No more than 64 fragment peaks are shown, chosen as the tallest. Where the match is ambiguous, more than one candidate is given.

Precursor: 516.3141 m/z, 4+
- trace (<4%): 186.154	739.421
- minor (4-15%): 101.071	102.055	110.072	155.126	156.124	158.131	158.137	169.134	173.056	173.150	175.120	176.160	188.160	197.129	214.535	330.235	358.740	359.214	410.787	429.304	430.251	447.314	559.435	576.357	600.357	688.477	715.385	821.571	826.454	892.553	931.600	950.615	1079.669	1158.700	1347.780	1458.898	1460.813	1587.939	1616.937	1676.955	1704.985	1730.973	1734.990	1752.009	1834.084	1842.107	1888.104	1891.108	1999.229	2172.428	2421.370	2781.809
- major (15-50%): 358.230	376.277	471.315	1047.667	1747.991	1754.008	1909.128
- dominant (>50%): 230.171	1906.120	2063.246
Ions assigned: y1 +K[TMT6plex] (376.277) | y2 +A (447.314) | y3 +E (576.357) | y4 +Y (739.421) | y5 +S (826.454) | b2^2 +[TMT6plex]-K[TMT6plex]E (358.740) | y2-H2O (429.304) | a1 (559.435) | a2 (688.477) | imm E (102.055) | tag ion (230.171)
Putative IDs:
* [TMT6plex]-K[TMT6plex]EYK[TMT6plex]SYEAK[TMT6plex]: 0.90
PTMs: a TMT 6/10/11-plex tag on the N-terminus, a TMT 6/10/11-plex tag on K1, a TMT 6/10/11-plex tag on K4 and a TMT 6/10/11-plex tag on K9 | Calculated monoisotopic mass: 2061.2282 Da | Mass error: -0.4 ppm | Matched intensity: 19% | Bond coverage: 6 of 8 | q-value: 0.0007

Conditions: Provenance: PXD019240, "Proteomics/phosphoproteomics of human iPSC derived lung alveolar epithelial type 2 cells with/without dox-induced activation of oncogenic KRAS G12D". Organism of origin: Homo sapiens. The sample: strain: iPSC line with NKX2-1 GFP and SFTPC tdTomato reporters; material: iPSC-derived alveolar epithelial type 2 cells; genotype: doxycycline-inducible KRAS G12D in AAVS1; extract: whole proteome; tmt mix: doxycycline vs vehicle. Protein digestion was performed with trypsin. Measurements were performed with Q Exactive HF-X as the instrument. Note that fragments of known charge are reported as if singly charged.